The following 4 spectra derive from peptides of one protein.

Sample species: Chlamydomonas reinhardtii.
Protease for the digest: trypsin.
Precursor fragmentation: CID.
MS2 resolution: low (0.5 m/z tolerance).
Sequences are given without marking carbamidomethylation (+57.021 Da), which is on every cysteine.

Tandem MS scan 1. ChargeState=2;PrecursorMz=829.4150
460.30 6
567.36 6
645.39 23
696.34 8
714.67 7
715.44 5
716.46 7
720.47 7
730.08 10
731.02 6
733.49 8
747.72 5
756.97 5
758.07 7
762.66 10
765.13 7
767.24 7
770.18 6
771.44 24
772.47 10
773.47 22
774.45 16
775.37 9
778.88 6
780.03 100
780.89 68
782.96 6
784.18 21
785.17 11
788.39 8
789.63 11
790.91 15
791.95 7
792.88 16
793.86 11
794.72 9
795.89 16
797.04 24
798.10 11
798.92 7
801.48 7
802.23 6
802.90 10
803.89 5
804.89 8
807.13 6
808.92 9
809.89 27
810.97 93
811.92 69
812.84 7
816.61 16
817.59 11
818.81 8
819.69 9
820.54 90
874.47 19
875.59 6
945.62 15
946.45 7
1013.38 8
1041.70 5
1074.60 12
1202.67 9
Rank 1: QAQQQEATGAGGAAITR
Chance of being right: 99%
Assigned peaks:
| m/z | ion |
|---|---|
| 460.30 | y4 |
| 645.39 | y7 |
| 716.46 | y8 |
| 773.47 | y9 |
| 874.47 | y10 |
| 945.62 | y11 |
| 1074.60 | y12 |
| 1202.67 | y13 |
| 730.08 | y15 2+ |
| 1013.38 | b10 |
| 567.36 | b5-NH3 |
| 696.34 | b6-NH3 |
| 820.54 | parent-H2O 2+ |
| 875.59 | y10 isotope |
| 946.45 | y11 isotope |

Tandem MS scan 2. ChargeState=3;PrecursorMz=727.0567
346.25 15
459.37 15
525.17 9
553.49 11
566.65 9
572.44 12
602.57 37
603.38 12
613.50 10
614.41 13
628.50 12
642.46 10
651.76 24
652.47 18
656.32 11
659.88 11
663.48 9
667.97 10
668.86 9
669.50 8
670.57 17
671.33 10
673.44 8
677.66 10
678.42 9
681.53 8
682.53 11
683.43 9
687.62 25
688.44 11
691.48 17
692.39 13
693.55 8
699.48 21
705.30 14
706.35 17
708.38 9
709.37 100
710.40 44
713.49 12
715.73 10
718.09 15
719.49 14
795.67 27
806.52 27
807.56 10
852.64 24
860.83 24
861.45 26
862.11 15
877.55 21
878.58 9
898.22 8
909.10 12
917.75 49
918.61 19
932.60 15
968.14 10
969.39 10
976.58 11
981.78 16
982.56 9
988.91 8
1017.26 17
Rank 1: HNFIVSEAAYAVASFILQAK
Chance of being right: 99%
Assigned peaks:
| m/z | ion |
|---|---|
| 346.25 | y3 |
| 459.37 | y4 |
| 572.44 | y5 |
| 719.49 | y6 |
| 806.52 | y7 |
| 877.55 | y8 |
| 976.58 | y9 |
| 969.39 | b9 |
| 602.57 | b11 2+ |
| 687.62 | b13 2+ |
| 917.75 | b17 2+ |
| 981.78 | b18 2+ |
| 1017.26 | b19 2+ |
| 681.53 | b6-NH3 |
| 807.56 | y7 isotope |
| 878.58 | y8 isotope |

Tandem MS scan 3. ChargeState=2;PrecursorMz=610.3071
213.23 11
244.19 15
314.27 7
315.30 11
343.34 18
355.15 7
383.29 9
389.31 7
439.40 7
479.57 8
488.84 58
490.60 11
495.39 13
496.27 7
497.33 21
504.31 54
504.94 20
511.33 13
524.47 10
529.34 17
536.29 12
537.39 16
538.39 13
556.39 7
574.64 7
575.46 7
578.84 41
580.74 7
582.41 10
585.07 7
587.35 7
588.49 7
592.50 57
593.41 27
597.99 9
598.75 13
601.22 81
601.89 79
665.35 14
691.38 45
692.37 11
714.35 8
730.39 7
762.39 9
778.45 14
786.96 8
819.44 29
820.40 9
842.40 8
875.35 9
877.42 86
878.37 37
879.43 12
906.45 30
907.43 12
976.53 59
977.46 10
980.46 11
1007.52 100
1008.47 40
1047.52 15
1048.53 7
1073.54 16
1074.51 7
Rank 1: TAAVWSNTVDR
Chance of being right: 99%
Assigned peaks:
| m/z | ion |
|---|---|
| 389.31 | y3 |
| 691.38 | y6 |
| 877.42 | y7 |
| 439.40 | y7 2+ |
| 976.53 | y8 |
| 488.84 | y8 2+ |
| 1047.52 | y9 |
| 524.47 | y9 2+ |
| 244.19 | b3 |
| 343.34 | b4 |
| 529.34 | b5 |
| 730.39 | b7 |
| 587.35 | y5-NH3 |
| 511.33 | b5-H2O |
| 315.30 | a4 |
| 601.22 | parent-H2O 2+ |
| 692.37 | y6 isotope |
| 878.37 | y7 isotope |
| 977.46 | y8 isotope |
| 1048.53 | y9 isotope |

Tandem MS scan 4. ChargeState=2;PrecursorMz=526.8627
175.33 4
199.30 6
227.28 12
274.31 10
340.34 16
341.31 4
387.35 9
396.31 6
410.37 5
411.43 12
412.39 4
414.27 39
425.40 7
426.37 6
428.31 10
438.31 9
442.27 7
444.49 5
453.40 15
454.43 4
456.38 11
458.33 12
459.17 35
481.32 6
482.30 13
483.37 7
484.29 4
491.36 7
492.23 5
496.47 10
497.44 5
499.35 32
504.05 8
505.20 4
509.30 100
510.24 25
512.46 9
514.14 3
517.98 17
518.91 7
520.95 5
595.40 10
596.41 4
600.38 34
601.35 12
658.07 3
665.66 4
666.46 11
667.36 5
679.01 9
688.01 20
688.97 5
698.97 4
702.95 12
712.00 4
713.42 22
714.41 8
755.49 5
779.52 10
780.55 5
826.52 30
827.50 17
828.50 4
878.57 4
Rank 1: LLLLAAALVR
Chance of being right: 99%
Assigned peaks:
| m/z | ion |
|---|---|
| 274.31 | y2 |
| 387.35 | y3 |
| 458.33 | y4 |
| 600.38 | y6 |
| 713.42 | y7 |
| 826.52 | y8 |
| 414.27 | y8 2+ |
| 227.28 | b2 |
| 340.34 | b3 |
| 453.40 | b4 |
| 595.40 | b6 |
| 666.46 | b7 |
| 779.52 | b8 |
| 878.57 | b9 |
| 199.30 | a2 |
| 425.40 | a4 |
| 517.98 | parent-H2O 2+ |
| 454.43 | b4 isotope |
| 596.41 | b6 isotope |
| 601.35 | y6 isotope |
| 667.36 | b7 isotope |
| 714.41 | y7 isotope |
| 780.55 | b8 isotope |
| 827.50 | y8 isotope |

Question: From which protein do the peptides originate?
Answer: 1-phosphatidylinositol 4-kinase (CHLRE_05g245550v5, A0A2K3DS70).